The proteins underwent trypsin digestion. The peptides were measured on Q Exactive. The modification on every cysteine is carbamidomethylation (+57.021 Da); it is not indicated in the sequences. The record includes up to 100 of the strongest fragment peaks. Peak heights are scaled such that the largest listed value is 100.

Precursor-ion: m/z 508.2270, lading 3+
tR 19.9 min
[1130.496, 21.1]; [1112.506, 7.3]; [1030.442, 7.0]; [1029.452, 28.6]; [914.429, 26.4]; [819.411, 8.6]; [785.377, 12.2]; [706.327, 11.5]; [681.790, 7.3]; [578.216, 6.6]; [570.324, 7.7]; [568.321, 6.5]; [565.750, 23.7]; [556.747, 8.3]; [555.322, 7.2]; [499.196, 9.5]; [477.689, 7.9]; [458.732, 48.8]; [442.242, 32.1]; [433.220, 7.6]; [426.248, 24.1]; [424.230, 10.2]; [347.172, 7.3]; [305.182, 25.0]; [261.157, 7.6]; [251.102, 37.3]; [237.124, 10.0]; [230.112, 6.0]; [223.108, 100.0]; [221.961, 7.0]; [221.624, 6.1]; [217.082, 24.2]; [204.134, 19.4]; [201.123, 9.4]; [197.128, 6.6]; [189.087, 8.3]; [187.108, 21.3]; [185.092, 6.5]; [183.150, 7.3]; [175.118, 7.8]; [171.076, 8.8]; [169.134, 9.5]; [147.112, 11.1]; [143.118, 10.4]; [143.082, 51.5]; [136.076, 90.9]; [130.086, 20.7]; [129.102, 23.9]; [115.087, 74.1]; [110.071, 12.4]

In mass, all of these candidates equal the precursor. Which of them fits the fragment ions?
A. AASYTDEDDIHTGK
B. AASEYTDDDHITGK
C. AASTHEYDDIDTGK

A; AASYTDEDDIHTGK. Series b and y, matched ions: 13 for A, 7 for B and 5 for C.

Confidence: almost certain
Fragment annotation:
y1 147.112
y2 204.134
y3 305.182
y4 442.242
y4 2+ 221.624
y5 555.322
y7 785.377
y8 914.429
y9 1029.452
y10 1130.496
y10 2+ 565.750
b2 143.082
b3 230.112
y1-H2O 129.102
y1-NH3 130.086
y2-NH3 187.108
y4-H2O 424.230
y10-H2O 2+ 556.747
y12-H2O 2+ 681.790
a2 115.087
internal-TD-CO 189.087
internal-TD 217.082
internal-SY-CO 223.108
internal-SY 251.102
immonium H 110.071
immonium Y 136.076